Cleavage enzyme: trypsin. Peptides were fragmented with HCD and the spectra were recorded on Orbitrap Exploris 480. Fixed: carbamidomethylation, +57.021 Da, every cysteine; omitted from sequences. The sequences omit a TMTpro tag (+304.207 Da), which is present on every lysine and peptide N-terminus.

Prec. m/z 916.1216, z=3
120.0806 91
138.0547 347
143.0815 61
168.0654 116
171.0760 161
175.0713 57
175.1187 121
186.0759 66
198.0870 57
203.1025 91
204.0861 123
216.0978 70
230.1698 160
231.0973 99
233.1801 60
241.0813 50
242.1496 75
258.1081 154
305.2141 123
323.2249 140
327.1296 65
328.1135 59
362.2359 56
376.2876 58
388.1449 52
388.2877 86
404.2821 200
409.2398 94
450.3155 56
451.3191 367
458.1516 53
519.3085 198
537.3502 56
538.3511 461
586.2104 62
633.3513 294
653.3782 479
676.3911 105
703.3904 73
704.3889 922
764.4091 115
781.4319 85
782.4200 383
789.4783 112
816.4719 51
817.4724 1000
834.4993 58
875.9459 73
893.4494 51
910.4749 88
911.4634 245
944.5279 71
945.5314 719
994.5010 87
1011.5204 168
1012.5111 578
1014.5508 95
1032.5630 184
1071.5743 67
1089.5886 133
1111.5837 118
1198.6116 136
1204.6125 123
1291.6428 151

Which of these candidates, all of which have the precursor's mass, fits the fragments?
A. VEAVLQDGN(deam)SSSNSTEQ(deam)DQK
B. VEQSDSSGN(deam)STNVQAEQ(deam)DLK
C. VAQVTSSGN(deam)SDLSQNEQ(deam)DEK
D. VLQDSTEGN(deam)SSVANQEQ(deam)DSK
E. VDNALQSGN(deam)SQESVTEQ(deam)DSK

Best fit: E

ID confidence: confident, 99%
Ions assigned: internal-QS-H2O 198.0870, internal-TE-CO 203.1025, internal-QS 216.0978, internal-TE 231.0973, internal-LQ 242.1496, internal-QE 258.1081, whole tag 305.2141, a1 376.2876, internal-QSGN(deam) 388.1449, b1 404.2821, y1 451.3191, b2 519.3085, y2 538.3511, b3 633.3513, y3 653.3782, a4 676.3911, b4 704.3889, y4-H2O 764.4091, y4 782.4200, a5 789.4783, b5 817.4724, y5-H2O 893.4494, y5 911.4634, b6 945.5314, y6-H2O 994.5010, y6 1012.5111, b7-H2O 1014.5508, b7 1032.5630, b8-H2O 1071.5743, b8 1089.5886, y7 1111.5837, y8 1198.6116, b9 1204.6125, b10 1291.6428